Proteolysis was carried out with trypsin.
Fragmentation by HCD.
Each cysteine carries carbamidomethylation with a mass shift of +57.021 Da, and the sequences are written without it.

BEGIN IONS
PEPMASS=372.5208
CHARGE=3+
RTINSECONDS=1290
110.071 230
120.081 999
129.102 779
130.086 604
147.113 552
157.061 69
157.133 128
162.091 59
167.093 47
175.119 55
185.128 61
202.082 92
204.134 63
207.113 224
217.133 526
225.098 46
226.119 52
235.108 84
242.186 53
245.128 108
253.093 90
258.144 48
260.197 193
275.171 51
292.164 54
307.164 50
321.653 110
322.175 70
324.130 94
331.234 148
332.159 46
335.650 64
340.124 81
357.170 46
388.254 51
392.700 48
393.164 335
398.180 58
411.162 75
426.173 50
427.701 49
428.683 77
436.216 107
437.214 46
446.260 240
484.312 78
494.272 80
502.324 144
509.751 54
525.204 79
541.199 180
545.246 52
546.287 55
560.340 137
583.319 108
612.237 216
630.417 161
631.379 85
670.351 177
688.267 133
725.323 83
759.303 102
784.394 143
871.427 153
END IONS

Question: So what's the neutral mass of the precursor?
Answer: 1114.541 Da [(m/z − 1.00728) × 3].

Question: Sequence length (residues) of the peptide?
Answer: 10 residues.

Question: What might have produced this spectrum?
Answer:
1. PFSNSHN[+0.9840]ALK (99%)

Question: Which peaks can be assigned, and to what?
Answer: imm. F (120.081) | y1-H2O (129.102) | y1-NH3 (130.086) | y1 (147.113) | a2 (217.133) | b7 2+ (393.164) | y4 (446.260) | imm. H (110.071) | FS-CO internal (207.113) | y2 (260.197) | y6 (670.351) | y8 (871.427) | y3 (331.234) | y7 (784.394) | AL-CO internal (157.133) | y5 (583.319) | b2 (245.128) | y8 2+ (436.216) | HN[+0.9840]A internal (324.130) | SN internal (202.082) | HN[+0.9840] internal (253.093) | FS internal (235.108) | SHN[+0.9840] internal (340.124) | b8 2+ (428.683) | SHN[+0.9840]A internal (411.162) | b6 2+ (335.650) | AL internal (185.128) | y5 2+ (292.164) | y9 2+ (509.751) | y2-H2O (242.186) | SNSH internal (426.173) | y8-NH3 2+ (427.701) | y7 2+ (392.700) | HN[+0.9840]AL internal (437.214) | b3 (332.159) | SH internal (225.098)

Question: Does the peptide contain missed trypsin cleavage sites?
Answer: Missed cleavages: none.

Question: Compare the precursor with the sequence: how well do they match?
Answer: m/z (calc) = 372.5209; error = -0.1 ppm.